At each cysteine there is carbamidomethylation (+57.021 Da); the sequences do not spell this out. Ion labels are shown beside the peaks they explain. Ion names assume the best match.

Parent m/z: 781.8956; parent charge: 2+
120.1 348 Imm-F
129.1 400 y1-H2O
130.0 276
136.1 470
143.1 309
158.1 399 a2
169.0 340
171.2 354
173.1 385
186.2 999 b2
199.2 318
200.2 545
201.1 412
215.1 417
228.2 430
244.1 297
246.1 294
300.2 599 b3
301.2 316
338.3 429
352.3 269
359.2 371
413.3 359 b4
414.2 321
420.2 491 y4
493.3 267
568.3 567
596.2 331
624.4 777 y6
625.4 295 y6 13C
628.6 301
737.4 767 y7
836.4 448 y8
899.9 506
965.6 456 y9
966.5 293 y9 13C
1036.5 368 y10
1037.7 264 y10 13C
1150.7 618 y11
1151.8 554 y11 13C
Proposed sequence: NANINAEVIGFSGEK [0.99]
Bonds covered: 9 of 14 | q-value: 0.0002 | Source protein: Flagellum-specific ATP synthase (fliI, P57178) | Position in protein: 76-90 | Neutral mass: 1561.777 Da | Order not fixed by the main ion series: N1-A2, G10-F11, S12-K15

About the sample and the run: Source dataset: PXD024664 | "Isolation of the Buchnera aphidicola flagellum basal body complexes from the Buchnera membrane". The biological source of the sample is Buchnera aphidicola str. APS (Acyrthosiphon pisum). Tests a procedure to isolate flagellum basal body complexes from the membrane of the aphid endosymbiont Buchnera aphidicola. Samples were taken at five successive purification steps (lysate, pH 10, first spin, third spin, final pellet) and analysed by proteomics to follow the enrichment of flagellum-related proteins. Recorded for this sample: strain: APS (symbiont of Acyrthosiphon pisum); material: Buchnera cells isolated from pea aphids; host: Acyrthosiphon pisum line LSR1, 4th instar. Digestion of the proteins employed trypsin. The mass spectrometer used for acquisition was Orbitrap Fusion. Fragment masses are of low resolution, good to about 0.5 m/z.